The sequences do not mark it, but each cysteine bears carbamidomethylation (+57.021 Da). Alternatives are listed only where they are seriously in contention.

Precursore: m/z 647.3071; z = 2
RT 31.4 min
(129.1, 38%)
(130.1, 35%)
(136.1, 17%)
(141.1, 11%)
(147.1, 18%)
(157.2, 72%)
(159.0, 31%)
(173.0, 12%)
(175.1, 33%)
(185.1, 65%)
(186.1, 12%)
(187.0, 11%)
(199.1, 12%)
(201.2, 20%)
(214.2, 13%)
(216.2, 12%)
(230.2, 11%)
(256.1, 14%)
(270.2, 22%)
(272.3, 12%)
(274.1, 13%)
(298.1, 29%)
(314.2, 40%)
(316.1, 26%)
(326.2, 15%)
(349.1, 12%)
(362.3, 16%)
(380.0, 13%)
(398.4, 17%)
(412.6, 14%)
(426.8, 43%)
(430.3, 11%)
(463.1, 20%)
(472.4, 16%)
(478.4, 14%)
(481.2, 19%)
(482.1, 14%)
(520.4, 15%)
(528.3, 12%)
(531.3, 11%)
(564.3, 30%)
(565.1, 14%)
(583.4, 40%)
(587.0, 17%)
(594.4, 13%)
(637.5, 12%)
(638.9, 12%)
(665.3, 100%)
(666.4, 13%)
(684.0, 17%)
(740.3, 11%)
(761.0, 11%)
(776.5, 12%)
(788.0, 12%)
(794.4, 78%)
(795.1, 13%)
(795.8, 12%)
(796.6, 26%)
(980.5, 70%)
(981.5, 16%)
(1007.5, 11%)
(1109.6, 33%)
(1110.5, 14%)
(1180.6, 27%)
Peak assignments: 175.1 = y1 | 349.1 = y3 | 463.1 = y4 | 564.3 = y5 | 665.3 = y6 | 794.4 = y7 | 980.5 = y8 | 1109.6 = y9 | 1180.6 = y10 | 185.1 = b2 | 314.2 = b3 | 472.4 = a4 | 157.2 = a2 or y1-H2O | 159.0 = imm(W) | 666.4 = y6 M+1 | 981.5 = y8 M+1 | 1110.5 = y9 M+1
Candidate: IAEWETTNSSR [0.99]
Chemical formula: C54H84N16O21
Calculated monoisotopic mass: 1292.5997 Da
Precursor error: -0.0 ppm
Backbone bonds with an ion: 9 of 10
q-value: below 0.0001
Source protein: NAD-specific glutamate dehydrogenase (gdh, A0R1C2)
Protein's organism: Mycolicibacterium smegmatis

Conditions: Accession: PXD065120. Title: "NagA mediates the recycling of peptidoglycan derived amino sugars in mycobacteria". The sample was sourced from Mycolicibacterium smegmatis. Protein cleavage by trypsin. Instrument: Orbitrap Fusion. Fragment tolerance: 0.5 m/z.